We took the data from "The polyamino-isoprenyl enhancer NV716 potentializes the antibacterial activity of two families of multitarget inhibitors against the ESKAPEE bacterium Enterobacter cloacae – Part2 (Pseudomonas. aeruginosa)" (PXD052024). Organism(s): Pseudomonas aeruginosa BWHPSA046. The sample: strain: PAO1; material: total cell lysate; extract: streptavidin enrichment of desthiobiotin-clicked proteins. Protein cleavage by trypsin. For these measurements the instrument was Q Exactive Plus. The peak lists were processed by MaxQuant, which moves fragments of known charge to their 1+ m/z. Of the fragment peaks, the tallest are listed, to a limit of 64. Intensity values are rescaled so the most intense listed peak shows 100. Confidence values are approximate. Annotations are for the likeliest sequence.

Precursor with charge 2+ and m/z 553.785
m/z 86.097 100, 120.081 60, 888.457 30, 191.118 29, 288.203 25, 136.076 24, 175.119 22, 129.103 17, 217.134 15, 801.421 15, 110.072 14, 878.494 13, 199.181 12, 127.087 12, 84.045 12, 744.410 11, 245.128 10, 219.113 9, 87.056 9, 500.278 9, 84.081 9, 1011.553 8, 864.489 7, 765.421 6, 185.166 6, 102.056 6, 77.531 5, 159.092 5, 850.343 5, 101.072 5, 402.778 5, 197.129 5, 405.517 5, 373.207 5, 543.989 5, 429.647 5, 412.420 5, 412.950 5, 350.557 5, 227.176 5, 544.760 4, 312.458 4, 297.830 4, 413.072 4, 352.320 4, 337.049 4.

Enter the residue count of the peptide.
Number of residues: 10.

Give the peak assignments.
175.119 y1, 288.203 y2, 500.278 y4, 744.410 y6, 801.421 y7, 888.457 y8, 219.113 b2, 191.118 a2, 217.134 PF-CO internal, 245.128 PF internal, 86.097 imm(L/I), 120.081 imm(F)

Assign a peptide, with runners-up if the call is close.
- AFSGPFPDIR: 99%

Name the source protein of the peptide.
2-dehydro-3-deoxy-phosphogluconate aldolase (eda, O68283), residues 151 to 160.

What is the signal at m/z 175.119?
It is y1 at m/z 175.119: the last residue (R), charge 1+.

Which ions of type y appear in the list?
y1, y2, y4, y6, y7 and y8.

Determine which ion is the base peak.
It is imm(L/I) at m/z 86.097: the immonium ion of leucine or isoleucine.